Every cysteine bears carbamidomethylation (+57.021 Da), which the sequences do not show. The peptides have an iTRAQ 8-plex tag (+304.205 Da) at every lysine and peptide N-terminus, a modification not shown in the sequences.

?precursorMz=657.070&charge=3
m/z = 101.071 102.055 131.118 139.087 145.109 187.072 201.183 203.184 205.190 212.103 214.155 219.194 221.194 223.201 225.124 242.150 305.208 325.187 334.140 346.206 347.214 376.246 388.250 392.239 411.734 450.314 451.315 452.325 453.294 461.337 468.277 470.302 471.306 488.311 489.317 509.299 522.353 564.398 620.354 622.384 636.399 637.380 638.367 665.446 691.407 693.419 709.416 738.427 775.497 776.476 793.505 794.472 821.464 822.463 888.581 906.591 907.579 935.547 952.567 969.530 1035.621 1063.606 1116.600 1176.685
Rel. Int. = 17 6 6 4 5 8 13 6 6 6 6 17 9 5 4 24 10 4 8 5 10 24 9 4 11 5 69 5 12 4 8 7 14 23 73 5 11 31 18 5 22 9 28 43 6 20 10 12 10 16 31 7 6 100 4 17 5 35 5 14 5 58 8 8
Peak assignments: y1 +K (451.315); y2 +L (564.398); y3 +T (665.446); y4 +Q (793.505); y5 +I (906.591); b1 +A (376.246); b3 +IF (636.399); b4 +G (693.419); b5 +E (822.463); b6 +L (935.547); b7 +Q (1063.606); b8 +I (1176.685); y4-H2O (775.497); y4-NH3 (776.476); y4-H2O(2+) (388.250); y5-H2O (888.581); a2 (461.337); a5 (794.472); int. GE (187.072); int. LQ-CO (214.155); int. LQ (242.150); int. FGE (334.140); imm(Q) (101.071); imm(E) (102.055)
Peptide call: AIFGELQIQTLK
Certainty: 0.99
Modified residues: only the fixed ones | Calculated mass: 1968.1869 Da | Backbone bonds with an ion: 10 of 11 | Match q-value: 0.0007 | Protein's organism: Phaeodactylum tricornutum | Neutral mass: 1968.188 Da

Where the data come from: The sample was prepared from Phaeodactylum tricornutum. Sample details: material: cells. The digesting enzyme was trypsin. For these measurements the instrument was LTQ Orbitrap Velos.